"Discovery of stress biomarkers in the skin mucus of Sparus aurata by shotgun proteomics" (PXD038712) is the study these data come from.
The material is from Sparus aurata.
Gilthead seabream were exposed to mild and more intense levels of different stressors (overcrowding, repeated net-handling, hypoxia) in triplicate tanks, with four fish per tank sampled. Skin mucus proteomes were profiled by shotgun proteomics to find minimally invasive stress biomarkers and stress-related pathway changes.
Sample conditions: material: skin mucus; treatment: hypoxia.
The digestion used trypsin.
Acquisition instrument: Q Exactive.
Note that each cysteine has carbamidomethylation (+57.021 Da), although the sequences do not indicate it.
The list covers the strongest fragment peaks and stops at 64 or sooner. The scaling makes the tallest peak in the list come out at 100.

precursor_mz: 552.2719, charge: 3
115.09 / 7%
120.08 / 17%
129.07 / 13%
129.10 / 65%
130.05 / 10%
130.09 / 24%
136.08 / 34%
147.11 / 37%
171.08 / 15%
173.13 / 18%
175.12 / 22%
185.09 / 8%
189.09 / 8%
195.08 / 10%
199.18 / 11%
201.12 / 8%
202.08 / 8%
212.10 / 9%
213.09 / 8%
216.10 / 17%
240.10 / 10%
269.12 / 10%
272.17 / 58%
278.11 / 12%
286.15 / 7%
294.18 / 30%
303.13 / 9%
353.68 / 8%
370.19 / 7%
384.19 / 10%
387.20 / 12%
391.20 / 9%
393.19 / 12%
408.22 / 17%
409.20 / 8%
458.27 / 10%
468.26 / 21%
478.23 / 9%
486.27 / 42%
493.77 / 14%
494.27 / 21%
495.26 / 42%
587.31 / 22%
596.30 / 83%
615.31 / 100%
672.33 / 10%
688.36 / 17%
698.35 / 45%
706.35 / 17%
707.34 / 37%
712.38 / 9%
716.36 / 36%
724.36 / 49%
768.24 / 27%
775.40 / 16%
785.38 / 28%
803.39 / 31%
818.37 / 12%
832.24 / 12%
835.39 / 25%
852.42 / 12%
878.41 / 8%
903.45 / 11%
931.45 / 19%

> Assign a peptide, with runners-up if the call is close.
ERTVETSQQTSNFK (high)

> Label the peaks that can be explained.
147.11 -> y(1) +K, 294.18 -> y(2) +F, 408.22 -> y(3) +N, 495.26 -> y(4) +S, 596.30 -> y(5) +T, 724.36 -> y(6) +Q, 852.42 -> y(7) +Q, 286.15 -> b(2) +ER, 387.20 -> b(3) +T, 486.27 -> b(4) +V, 615.31 -> b(5) +E, 716.36 -> b(6) +T, 803.39 -> b(7) +S, 931.45 -> b(8) +Q, 129.10 -> y(1)-H2O, 130.09 -> y(1)-NH3, 391.20 -> y(3)-NH3, 478.23 -> y(4)-NH3, 706.35 -> y(6)-H2O, 707.34 -> y(6)-NH3, 353.68 -> y(6)-H2O 2+, 835.39 -> y(7)-NH3, 269.12 -> b(2)-NH3, 468.26 -> b(4)-H2O, 698.35 -> b(6)-H2O, 785.38 -> b(7)-H2O, 393.19 -> b(7)-H2O 2+, 458.27 -> a(4), 587.31 -> a(5), 688.36 -> a(6), 775.40 -> a(7), 903.45 -> a(8), 171.08 -> TS-H2O internal, 173.13 -> TV-CO internal, 189.09 -> TS internal, 201.12 -> TV internal, 202.08 -> SN internal, 216.10 -> SQ internal, 303.13 -> TSN internal, 120.08 -> immonium F

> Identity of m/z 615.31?
It is b(5) at m/z 615.31: the first 5 residues (ERTVE), charge 1+.

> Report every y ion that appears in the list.
y1, y2, y3, y4, y5, y6 and y7.